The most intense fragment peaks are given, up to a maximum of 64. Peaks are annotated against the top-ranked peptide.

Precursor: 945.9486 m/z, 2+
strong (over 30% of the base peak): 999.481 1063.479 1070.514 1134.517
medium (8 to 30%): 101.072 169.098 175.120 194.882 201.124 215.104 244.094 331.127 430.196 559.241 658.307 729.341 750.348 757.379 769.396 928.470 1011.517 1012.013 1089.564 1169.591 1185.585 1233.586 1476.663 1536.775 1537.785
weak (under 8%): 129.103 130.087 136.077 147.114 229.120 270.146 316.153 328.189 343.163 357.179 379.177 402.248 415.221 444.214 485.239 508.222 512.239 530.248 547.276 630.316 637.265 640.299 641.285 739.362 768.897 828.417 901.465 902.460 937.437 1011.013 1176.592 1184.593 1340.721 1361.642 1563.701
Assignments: immonium Q = 101.072, AP internal = 169.098, y1 = 175.120, LS internal = 201.124, b2 = 215.104, DL internal = 229.120, DQ internal = 244.094, APT internal = 270.146, DLS internal = 316.153, b3 = 328.189, SDQ internal = 331.127, DQV internal = 343.163, y3 = 379.177, b4 = 415.221, SDQV internal = 430.196, LSDQ internal = 444.214, y4 = 508.222, b5-H2O = 512.239, b5 = 530.248, a6 = 630.316, y5 = 637.265, b6-H2O = 640.299, b6-NH3 = 641.285, b6 = 658.307, b7-H2O = 739.362, y6 = 750.348, b7 = 757.379, b8 = 828.417, prec-NH3^2+ = 937.437, y9-CH4SO = 999.481, y9 = 1063.479, y10-CH4SO = 1070.514, y10 = 1134.517, y11-CH4SO = 1169.591, y11 = 1233.586, y12 = 1361.642, y13 = 1476.663, y14 = 1563.701
Peptide call: VDLSDQVAPTDIEEGM[+15.9949]R
Chance of being right: 99%
PTMs: oxidation on M16 | Theoretical neutral mass: 1889.8677 Da | Mass error: +7.9 ppm | From protein: 26S proteasome regulatory subunit 7 (PSMC2, P35998) | Position in protein: 123-139 | Protein's organism: Homo sapiens | Measured neutral mass: 1889.883 Da

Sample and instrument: The sample under study is from Homo sapiens. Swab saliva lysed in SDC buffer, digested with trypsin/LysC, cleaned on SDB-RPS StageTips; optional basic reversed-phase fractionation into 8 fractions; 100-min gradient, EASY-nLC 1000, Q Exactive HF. Conditions of this sample: material: saliva; clinical group: healthy; fraction: 1. Fragmented using HCD.